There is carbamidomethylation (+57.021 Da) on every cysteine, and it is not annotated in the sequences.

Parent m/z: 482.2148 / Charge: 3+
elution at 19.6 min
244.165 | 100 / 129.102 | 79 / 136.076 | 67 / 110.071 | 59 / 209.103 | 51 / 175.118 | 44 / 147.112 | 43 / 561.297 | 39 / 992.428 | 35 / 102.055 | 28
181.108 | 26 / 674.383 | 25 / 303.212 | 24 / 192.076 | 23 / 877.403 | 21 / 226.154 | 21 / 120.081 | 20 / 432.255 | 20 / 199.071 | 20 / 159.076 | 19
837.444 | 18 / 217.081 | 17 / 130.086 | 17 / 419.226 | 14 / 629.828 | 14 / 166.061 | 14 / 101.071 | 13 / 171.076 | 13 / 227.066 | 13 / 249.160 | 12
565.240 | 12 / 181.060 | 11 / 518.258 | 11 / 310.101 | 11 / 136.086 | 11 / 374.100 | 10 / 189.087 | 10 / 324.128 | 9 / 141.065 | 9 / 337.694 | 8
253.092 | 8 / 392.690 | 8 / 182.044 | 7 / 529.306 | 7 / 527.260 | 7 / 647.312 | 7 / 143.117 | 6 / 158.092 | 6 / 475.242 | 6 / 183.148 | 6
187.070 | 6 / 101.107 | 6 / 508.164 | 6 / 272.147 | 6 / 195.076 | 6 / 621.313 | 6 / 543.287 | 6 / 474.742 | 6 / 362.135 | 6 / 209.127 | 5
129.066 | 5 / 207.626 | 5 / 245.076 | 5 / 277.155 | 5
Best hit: EDM[Oxidation]SEYLEEKR
Estimated confidence: 0.99
Mods: oxidation on M3
Molecular formula: C59H93N15O25S
Error: +2.6 ppm
Cleavages seen: 8 of 10
Peaks accounted for: y1 (175.118); y2 (303.212); y3 (432.255); y4 (561.297); y5 (674.383); y5++ (337.694); y6 (837.444); y6++ (419.226); y8++ (527.260); b2 (245.076); y1-NH3 (158.092); y3-H2O++ (207.626); y4-H2O (543.287); y4-H2O++ (272.147); y7-H2O++ (474.742); y8-H2O++ (518.258); b2-H2O (227.066); b3-H2O (374.100); a1 (102.055); a2 (217.081); K immonium (101.107); Y immonium (136.076); y7-H2O++ iso1 (475.242)

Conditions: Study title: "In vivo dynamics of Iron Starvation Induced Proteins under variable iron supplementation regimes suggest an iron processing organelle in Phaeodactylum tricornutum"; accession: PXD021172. The sample was prepared from Phaeodactylum tricornutum. The sample: material: cells. Proteolytic enzyme: trypsin. Spectrometer: Q Exactive Plus.